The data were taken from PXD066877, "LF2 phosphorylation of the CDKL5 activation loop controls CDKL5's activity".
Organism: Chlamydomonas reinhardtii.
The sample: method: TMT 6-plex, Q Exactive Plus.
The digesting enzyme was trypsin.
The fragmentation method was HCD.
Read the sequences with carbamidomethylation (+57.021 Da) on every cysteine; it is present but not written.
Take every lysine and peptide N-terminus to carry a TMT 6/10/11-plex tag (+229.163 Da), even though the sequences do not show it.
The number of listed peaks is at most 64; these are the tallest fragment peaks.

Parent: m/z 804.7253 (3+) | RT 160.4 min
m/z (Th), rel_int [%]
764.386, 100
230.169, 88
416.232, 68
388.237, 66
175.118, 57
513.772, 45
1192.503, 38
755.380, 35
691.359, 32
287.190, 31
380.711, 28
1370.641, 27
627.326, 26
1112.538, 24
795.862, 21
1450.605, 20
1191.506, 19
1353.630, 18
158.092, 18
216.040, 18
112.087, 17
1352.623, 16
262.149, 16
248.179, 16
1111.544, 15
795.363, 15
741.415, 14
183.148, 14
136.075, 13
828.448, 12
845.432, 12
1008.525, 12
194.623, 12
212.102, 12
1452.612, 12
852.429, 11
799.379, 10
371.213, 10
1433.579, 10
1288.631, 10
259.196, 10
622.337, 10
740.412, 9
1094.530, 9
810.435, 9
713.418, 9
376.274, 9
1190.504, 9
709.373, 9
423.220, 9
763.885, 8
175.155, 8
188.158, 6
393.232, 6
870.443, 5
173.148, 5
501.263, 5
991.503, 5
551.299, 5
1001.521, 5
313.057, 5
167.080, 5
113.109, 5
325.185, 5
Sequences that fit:
  YTGAS(+79.97)PGVGATDPLGAANDGRR, probability 90%
PTMs: phosphorylation on S5 | Molecular formula: C95[13C]4H160N30[15N]O37P | Share of listed intensity explained: 36% | Backbone bonds with an ion: 7 of 21 | Source protein: non-specific serine/threonine protein kinase (CHLRE_16g661100v5, A0A2K3CTL5) | Taxon: Chlamydomonas reinhardtii | Neutral mass: 2411.154 Da | Residues whose order the peaks leave open: T2-G3, S5-P6, G7-D12, P13-D19, G20-R21
What each peak is:
230.169 → tag ion
388.237 → y3
175.118 → y1
513.772 → y10(2+)
691.359 → b5-98
158.092 → y1-17
112.087 → immonium R-17
136.075 → immonium Y
845.432 → b7-98
1008.525 → y10-18
194.623 → y3(2+)
799.379 → y8-17
371.213 → y3-17
1288.631 → b12-98
622.337 → b4
763.885 → y16(2+)
393.232 → b1
551.299 → b3
1001.521 → b9-98